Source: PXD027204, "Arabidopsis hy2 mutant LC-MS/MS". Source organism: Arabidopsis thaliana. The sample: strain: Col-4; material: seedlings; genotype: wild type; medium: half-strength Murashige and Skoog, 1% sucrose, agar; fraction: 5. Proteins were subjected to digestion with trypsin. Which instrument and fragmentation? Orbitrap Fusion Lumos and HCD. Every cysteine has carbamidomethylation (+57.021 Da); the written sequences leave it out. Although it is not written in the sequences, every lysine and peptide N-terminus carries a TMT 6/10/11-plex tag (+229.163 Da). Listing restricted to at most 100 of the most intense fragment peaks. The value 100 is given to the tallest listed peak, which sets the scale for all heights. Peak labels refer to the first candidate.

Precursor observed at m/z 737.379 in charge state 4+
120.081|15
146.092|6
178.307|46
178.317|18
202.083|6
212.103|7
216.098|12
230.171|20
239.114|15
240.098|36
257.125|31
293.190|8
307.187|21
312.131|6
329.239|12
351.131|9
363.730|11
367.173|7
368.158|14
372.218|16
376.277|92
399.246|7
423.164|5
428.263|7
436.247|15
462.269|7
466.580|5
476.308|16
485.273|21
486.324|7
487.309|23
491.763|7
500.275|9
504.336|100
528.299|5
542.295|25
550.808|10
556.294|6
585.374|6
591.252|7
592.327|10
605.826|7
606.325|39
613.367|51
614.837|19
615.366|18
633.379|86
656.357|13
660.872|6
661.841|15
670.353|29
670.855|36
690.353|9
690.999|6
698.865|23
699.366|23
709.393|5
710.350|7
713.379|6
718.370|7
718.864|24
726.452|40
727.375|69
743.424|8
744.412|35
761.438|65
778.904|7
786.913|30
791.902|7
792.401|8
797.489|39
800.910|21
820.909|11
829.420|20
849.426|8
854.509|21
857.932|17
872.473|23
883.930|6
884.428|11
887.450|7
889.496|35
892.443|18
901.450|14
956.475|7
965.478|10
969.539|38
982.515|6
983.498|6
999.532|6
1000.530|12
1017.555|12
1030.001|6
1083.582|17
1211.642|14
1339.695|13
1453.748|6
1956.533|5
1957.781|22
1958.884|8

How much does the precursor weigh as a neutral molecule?
By the relation M = (m/z − 1.00728) × 4, M is 2945.487 Da.

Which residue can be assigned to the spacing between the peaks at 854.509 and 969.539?
The difference is 115.030, which corresponds to asparagine (N) with deamidation, residue mass 115.027.

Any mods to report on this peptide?
Yes (deamidation on N7).

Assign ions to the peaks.
y1 = 376.277 | y2 = 504.336 | y3 = 633.379 | y4 = 761.438 | y5 = 889.496 | y6 = 1017.555 | b1 = 329.239 | b2 = 476.308 | b3 = 613.367 | b3^2+ = 307.187 | b4 = 726.452 | b4^2+ = 363.730 | b5 = 797.489 | b5^2+ = 399.246 | b6 = 854.509 | b7 = 969.539 | b7^2+ = 485.273 | b8 = 1083.582 | b8^2+ = 542.295 | b9 = 1211.642 | b9^2+ = 606.325 | b10 = 1339.695 | b10^2+ = 670.353 | b11^2+ = 698.865 | b12 = 1453.748 | b12^2+ = 727.375 | b13^2+ = 800.910 | b14^2+ = 829.420 | b15^2+ = 857.932 | b16^2+ = 901.450 | b17^2+ = 965.478 | y2-H2O = 486.324 | y2-NH3 = 487.309 | y3-H2O = 615.366 | y4-H2O = 743.424 | y4-NH3 = 744.412 | y4-H2O^2+ = 372.218 | y5-NH3 = 872.473 | y5-H2O^2+ = 436.247 | y6-NH3 = 1000.530 | y6-H2O^2+ = 500.275 | b10-NH3^2+ = 661.841 | b11-NH3^2+ = 690.353 | b12-H2O^2+ = 718.370 | b12-NH3^2+ = 718.864 | b13-H2O^2+ = 791.902 | b13-NH3^2+ = 792.401 | b14-NH3^2+ = 820.909 | b15-NH3^2+ = 849.426 | b16-H2O^2+ = 892.443 | b17-H2O^2+ = 956.475 | a3 = 585.374 | int(GGS) = 202.083 | int(SQ) = 216.098 | int(QQ) = 257.125 | immonium F = 120.081 | whole tag = 230.171 | b10^2+ 13C = 670.855 | b11^2+ 13C = 699.366

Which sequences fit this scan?
1) VFHLAGN[+0.9840]NQQGGFGGSQQQQEQK	confident

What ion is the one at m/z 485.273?
The ion observed at m/z 485.273 is b7^2+. It represents the first 7 residues (VFHLAGN), charge 2+.